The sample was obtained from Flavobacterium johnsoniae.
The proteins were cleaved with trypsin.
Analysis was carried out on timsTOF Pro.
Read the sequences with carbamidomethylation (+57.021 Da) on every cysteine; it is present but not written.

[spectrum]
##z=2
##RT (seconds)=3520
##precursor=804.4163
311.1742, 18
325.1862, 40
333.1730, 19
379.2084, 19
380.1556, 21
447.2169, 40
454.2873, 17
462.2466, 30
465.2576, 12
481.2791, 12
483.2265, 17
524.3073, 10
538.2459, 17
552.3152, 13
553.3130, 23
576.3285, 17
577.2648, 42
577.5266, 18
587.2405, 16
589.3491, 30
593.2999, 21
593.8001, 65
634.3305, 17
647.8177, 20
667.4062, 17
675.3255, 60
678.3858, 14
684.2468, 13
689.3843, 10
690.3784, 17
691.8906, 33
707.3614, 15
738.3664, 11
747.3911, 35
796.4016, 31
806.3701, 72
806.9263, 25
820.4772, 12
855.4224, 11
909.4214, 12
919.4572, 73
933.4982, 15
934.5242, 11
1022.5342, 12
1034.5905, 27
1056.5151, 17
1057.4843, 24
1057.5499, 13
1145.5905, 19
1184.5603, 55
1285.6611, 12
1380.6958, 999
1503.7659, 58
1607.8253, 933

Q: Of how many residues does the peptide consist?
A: It has 15 residues.

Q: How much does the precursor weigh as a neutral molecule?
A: 1606.818 Da; that is (m/z − 1.00728) times 2.

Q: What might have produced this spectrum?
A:
1. NLPVGAHLMVENGEK, 0.99

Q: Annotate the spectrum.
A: 333.1730 [y3 +GEK]; 447.2169 [y4 +N]; 675.3255 [y6 +VE]; 806.3701 [y7 +M]; 919.4572 [y8 +L]; 1056.5151 [y9 +H]; 1184.5603 [y11 +GA]; 1380.6958 [y13 +PV]; 747.3911 [y14²⁺ +L]; 325.1862 [b3 +NLP]; 481.2791 [b5 +VG]; 552.3152 [b6 +A]; 689.3843 [b7 +H]; 933.4982 [b9 +LM]; 1607.8253 [precursor]; 379.2084 [internal GAHL]; 462.2466 [internal PVGAH]

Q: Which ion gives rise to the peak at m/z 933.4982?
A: Peak m/z 933.4982 -> b9: the first 9 residues (NLPVGAHLM), charge 1+.

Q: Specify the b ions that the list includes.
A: b3, b5, b6, b7 and b9.

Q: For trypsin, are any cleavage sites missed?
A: No, none.